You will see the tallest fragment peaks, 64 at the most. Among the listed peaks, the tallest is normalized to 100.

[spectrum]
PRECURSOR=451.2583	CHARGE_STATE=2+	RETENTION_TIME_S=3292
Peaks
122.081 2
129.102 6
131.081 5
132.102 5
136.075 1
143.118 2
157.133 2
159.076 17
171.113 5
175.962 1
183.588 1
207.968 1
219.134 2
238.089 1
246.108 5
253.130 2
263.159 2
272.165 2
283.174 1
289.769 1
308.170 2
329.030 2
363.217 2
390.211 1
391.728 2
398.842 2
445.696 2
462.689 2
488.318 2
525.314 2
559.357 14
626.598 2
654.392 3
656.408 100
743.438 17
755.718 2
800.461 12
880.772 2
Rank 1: TGSPARLSL
Chance of being right: 0.99
Other possibilities: none close
Elemental formula: C38H68N12O13
Calculated monoisotopic mass: 900.5029 Da
Precursor error: -0.9 ppm
Bond coverage: 7 of 8
From protein: Voltage-gated potassium channel subunit beta-2 (KCNAB2, Q13303)
Species: Homo sapiens
Neutral mass: 900.502 Da
Stretches of unproven order: R6-L7
Labelled peaks: y(1) = 132.102; y(2) = 219.134; y(4) = 488.318; y(5) = 559.357; y(6) = 656.408; y(7) = 743.438; y(8) = 800.461; b(2) = 159.076; b(3) = 246.108; y(7)-H2O^2 = 363.217; y(8)-H2O^2 = 391.728; a(2) = 131.081; internal-PARLS = 525.314

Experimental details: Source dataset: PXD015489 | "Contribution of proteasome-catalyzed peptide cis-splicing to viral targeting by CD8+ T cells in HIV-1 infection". The sample is from Homo sapiens. Experimental condition: strain: CD4.221 HLA-C*03:03 transfectant; material: B cell line cells; treatment: HIV-1 NL4-3 infection; extract: HLA class I-bound peptides (W6/32 immunoprecipitation). Measurement was carried out with no protease digestion. The spectra were recorded on Orbitrap Fusion Lumos.